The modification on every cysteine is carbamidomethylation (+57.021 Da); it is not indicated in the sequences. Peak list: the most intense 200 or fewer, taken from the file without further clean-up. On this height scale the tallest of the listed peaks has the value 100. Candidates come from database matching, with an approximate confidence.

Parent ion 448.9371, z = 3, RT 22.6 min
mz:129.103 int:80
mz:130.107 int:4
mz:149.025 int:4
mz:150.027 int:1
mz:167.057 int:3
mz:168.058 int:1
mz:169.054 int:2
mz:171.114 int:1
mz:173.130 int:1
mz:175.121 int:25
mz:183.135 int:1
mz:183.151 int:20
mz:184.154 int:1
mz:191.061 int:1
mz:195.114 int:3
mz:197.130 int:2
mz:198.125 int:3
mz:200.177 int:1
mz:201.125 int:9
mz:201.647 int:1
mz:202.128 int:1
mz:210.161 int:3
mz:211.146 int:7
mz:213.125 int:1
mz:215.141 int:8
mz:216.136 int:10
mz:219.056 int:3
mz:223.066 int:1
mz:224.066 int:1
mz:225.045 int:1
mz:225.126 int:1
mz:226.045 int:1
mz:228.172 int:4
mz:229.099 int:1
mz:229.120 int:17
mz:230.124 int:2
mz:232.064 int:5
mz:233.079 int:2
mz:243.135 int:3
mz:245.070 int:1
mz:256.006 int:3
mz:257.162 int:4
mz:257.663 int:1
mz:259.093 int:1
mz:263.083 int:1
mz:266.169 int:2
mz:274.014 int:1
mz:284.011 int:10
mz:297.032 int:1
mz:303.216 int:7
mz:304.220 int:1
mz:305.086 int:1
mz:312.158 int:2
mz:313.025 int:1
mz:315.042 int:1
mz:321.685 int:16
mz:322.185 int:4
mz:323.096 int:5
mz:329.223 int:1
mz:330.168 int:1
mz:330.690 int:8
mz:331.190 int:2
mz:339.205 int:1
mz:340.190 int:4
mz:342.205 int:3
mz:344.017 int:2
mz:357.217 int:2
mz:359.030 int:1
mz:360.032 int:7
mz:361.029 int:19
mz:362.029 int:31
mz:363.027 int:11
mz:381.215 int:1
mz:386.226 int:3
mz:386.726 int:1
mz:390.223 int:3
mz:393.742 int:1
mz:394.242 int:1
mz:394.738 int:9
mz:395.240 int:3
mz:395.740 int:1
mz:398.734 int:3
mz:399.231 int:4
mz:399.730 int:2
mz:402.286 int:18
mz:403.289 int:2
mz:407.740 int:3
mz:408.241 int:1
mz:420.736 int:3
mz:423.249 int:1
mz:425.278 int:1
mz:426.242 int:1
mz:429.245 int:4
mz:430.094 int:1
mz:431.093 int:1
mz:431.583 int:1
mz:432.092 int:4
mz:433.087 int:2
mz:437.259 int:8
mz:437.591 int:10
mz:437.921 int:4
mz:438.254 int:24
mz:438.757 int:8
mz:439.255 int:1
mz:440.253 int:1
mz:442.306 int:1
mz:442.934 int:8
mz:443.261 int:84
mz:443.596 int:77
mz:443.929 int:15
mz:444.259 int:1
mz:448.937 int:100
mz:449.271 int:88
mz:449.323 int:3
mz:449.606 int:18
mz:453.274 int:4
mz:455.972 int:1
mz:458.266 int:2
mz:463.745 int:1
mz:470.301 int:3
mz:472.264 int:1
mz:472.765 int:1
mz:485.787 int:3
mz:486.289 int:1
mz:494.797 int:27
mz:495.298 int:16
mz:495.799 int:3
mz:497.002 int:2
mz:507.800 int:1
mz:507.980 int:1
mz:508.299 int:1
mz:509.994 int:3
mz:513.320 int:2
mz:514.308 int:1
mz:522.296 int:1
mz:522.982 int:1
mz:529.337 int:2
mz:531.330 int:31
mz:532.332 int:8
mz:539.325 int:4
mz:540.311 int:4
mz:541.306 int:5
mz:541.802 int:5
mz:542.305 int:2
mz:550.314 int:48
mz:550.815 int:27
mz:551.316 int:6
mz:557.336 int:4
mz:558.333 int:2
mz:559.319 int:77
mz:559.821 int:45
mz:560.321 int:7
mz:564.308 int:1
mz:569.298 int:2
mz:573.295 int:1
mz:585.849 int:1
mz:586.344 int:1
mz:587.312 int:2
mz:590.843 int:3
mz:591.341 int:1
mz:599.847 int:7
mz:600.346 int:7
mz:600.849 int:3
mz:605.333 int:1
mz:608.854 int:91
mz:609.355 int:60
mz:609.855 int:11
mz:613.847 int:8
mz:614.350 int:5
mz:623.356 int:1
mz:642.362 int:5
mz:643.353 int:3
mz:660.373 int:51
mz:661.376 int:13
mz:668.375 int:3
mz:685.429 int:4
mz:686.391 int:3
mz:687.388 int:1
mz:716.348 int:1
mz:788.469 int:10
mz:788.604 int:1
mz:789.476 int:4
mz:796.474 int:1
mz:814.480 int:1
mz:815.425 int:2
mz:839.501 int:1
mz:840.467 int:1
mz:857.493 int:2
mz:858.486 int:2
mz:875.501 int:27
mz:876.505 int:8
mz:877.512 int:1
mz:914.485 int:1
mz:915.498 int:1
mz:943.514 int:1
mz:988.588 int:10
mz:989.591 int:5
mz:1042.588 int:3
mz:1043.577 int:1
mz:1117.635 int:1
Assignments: 175.121: y1 +R | 303.216: y2 +K | 402.286: y3 +V | 201.647: y3++ | 531.330: y4 +E | 266.169: y4++ | 660.373: y5 +E | 330.690: y5++ | 788.469: y6 +K | 394.738: y6++ | 875.501: y7 +S | 438.254: y7++ | 988.588: y8 +L | 494.797: y8++ | 1117.635: y9 +E | 559.319: y9++ | 608.854: y10++ +V | 228.172: b2 +KV | 357.217: b3 +E | 470.301: b4 +L | 557.336: b5 +S | 685.429: b6 +K | 814.480: b7 +E | 407.740: b7++ | 943.514: b8 +E | 472.264: b8++ | 1042.588: b9 +V | 585.849: b10++ +K | 513.320: y4-H2O | 514.308: y4-NH3 | 257.162: y4-H2O++ | 642.362: y5-H2O | 643.353: y5-NH3 | 321.685: y5-H2O++ | 386.226: y6-NH3++ | 857.493: y7-H2O | 429.245: y7-H2O++ | 485.787: y8-H2O++ | 550.314: y9-H2O++ | 599.847: y10-H2O++ | 210.161: b2-H2O | 211.146: b2-NH3 | 339.205: b3-H2O | 340.190: b3-NH3 | 453.274: b4-NH3 | 539.325: b5-H2O | 540.311: b5-NH3 | 398.734: b7-H2O++ | 399.231: b7-NH3++ | 463.745: b8-NH3++ | 200.177: a2 | 329.223: a3 | 442.306: a4 | 529.337: a5 | 442.934: precursor-H2O+++ | 443.261: precursor-NH3+++ | 448.937: precursor+++ | 173.130: LS-CO internal | 198.125: SK-H2O internal | 201.125: LS internal | 215.141: EL-CO internal | 216.136: SK internal | 225.126: EL-H2O internal | 229.120: VE internal | 243.135: EL internal | 259.093: EE internal | 312.158: ELS-H2O internal | 330.168: ELS internal | 342.205: VEL internal | 458.266: ELSK internal | 202.128: LS internal isotope | 230.124: VE internal isotope | 257.663: y4-H2O++ isotope | 304.220: y2 isotope | 322.185: y5-H2O++ isotope | 331.190: y5++ isotope | 386.726: y6-NH3++ isotope | 395.240: y6++ isotope | 395.740: y6++ 2nd isotope | 399.730: b7-NH3++ isotope | 403.289: y3 isotope | 408.241: b7++ isotope | 438.757: y7++ isotope | 439.255: y7++ 2nd isotope | 443.596: precursor-NH3+++ isotope | 443.929: precursor-NH3+++ 2nd isotope | 449.271: precursor+++ isotope | 449.606: precursor+++ 2nd isotope | 472.765: b8++ isotope | 486.289: y8-H2O++ isotope | 495.298: y8++ isotope | 495.799: y8++ 2nd isotope | 532.332: y4 isotope | 550.815: y9-H2O++ isotope | 551.316: y9-H2O++ 2nd isotope | 559.821: y9++ isotope | 560.321: y9++ 2nd isotope | 600.346: y10-H2O++ isotope | 600.849: y10-H2O++ 2nd isotope | 609.355: y10++ isotope | 609.855: y10++ 2nd isotope | 661.376: y5 isotope | 789.476: y6 isotope | 876.505: y7 isotope | 877.512: y7 2nd isotope | 989.591: y8 isotope
Candidates, best first:
1. KVELSKEEVKR	secure
Mods: none
Calculated mass: 1343.7773 Da
Precursor error: +9.1 ppm
Explained intensity: 79%
Protein's organism: Homo sapiens
Observed mass: 1343.789 Da

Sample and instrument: Biological source: Homo sapiens. Method used for fragmentation: HCD.